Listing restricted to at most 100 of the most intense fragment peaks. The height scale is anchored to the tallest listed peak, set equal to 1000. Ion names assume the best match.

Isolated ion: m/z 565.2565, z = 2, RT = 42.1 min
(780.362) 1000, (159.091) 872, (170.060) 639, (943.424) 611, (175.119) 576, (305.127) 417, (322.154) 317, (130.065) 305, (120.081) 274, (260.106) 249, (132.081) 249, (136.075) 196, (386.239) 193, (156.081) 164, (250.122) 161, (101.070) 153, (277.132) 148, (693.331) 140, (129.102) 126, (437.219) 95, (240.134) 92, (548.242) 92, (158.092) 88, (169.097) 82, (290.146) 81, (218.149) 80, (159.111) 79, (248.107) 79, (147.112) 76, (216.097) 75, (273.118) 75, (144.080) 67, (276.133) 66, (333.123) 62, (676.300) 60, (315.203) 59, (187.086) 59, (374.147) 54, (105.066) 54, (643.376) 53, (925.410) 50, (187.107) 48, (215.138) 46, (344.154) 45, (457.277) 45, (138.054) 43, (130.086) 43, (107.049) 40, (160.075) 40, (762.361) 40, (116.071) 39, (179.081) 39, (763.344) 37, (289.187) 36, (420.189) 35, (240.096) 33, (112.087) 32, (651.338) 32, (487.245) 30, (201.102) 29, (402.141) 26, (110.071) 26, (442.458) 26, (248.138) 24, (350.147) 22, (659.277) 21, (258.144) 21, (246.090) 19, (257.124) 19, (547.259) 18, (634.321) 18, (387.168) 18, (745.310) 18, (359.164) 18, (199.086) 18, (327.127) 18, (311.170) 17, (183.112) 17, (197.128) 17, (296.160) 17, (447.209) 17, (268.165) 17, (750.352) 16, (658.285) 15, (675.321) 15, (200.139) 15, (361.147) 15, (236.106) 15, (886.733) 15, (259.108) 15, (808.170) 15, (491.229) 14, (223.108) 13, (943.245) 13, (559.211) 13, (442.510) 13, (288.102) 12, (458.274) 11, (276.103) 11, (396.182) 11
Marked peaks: {"101.070": "imm Q", "112.087": "imm R-NH3", "120.081": "imm F", "136.075": "imm Y", "158.092": "y1-NH3", "159.091": "imm W", "175.119": "y1", "216.097": "SQ internal", "248.138": "QF-CO internal", "257.124": "QQ internal", "273.118": "y2-NH3", "276.133": "QF internal", "290.146": "y2", "322.154": "a2", "344.154": "SQQ internal", "350.147": "b2", "420.189": "y3-NH3", "547.259": "y4-H2O", "548.242": "y4-NH3", "675.321": "y5-H2O", "676.300": "y5-NH3", "693.331": "y5", "780.362": "y6", "925.410": "y7-H2O", "943.424": "y7"}
Proposed sequence: WYSQQFDR
P(correct): 99%
Elemental formula: C52H68N14O15; Theoretical neutral mass: 1128.4989 Da; Error: -0.4 ppm; Intensity explained: 50%; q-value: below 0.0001; From protein: DUF5723 domain-containing protein (HMPREF9195_00197, A0AA87TFG8); Residues: 211-218; Neutral mass: 1128.498 Da; Residues the ladder does not order: Q4-F6
Likely co-fragmented peptide: KTEQFQVSVSVAPAAK [z=3] - y1 147.112, y2 218.149, y3 289.187, y4 386.239, y5 457.277, b5 634.321, y7 643.376

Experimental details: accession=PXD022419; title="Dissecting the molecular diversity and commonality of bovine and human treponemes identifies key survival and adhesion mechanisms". The digesting enzyme was trypsin. What were the spectra measured on? Q Exactive.